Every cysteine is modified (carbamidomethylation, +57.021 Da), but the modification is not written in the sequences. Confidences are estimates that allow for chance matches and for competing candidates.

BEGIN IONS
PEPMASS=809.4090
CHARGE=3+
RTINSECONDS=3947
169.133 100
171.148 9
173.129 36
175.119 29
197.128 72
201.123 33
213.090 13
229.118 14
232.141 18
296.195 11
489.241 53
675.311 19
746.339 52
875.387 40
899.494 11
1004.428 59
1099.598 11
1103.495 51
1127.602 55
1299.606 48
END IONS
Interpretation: IDDRGKLSLEPVVEEAADQEGR (probable)
Modifications: none; Chemical formula: C101H168N30O39; Monoisotopic mass: 2425.2085 Da; Precursor mass error: -1.4 ppm; Bond coverage: 10 of 21; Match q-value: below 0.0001; Measured neutral mass: 2425.205 Da; Order not shown by the fragments: I1-D2, D3-E10, P11-V12, A17-D18, Q19-E20
Peak labels: {"175.12": "y1", "232.14": "y2", "489.24": "y4", "675.31": "y6", "746.34": "y7", "875.39": "y8", "1004.43": "y9", "1103.50": "y10", "1299.61": "y12", "229.12": "b2", "1127.60": "b10", "201.12": "a2", "169.13": "PV-CO internal", "197.13": "PV internal", "296.20": "PVV internal"}

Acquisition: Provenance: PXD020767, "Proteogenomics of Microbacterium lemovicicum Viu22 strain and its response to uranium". The sample is from Microbacterium sp. LEw-1055. Recorded for this sample: strain: Viu22. Enzyme used for proteolysis: trypsin. The peptides were measured on Q Exactive HF.